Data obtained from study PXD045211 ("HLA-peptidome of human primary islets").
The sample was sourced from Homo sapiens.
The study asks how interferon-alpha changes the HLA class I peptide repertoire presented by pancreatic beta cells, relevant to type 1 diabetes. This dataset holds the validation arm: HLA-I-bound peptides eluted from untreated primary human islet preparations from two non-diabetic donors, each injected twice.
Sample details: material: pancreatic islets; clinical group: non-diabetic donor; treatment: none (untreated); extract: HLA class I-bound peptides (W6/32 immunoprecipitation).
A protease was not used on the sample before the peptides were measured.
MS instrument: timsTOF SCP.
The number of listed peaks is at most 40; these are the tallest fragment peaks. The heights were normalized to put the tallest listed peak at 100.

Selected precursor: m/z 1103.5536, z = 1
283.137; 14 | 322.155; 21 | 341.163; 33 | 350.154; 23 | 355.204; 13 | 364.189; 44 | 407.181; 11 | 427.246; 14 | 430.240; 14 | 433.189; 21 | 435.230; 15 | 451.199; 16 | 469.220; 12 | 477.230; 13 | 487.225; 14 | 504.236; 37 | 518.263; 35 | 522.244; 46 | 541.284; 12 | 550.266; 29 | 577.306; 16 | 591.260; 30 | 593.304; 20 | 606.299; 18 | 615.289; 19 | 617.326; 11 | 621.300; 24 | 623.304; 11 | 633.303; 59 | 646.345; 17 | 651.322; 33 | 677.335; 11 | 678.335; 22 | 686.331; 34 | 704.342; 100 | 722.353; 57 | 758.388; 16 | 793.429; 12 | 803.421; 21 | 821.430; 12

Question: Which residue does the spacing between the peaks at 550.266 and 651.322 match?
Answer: Observed 101.056, residue mass 101.048, matched to threonine (T).

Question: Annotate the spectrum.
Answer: 283.137 = y2 +TY | 364.189 = b3 +SIY | 550.266 = b4 +W | 651.322 = b5 +T | 722.353 = b6 +A | 821.430 = b7 +V | 435.230 = y4-18 | 633.303 = b5-18 | 704.342 = b6-18 | 803.421 = b7-18 | 793.429 = a7 | 433.189 = int YWT-18 | 451.199 = int YWT | 522.244 = int YWTA

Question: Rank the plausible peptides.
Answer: SIYWTAVTY
Confidence: 99%
Alternative assignments: none close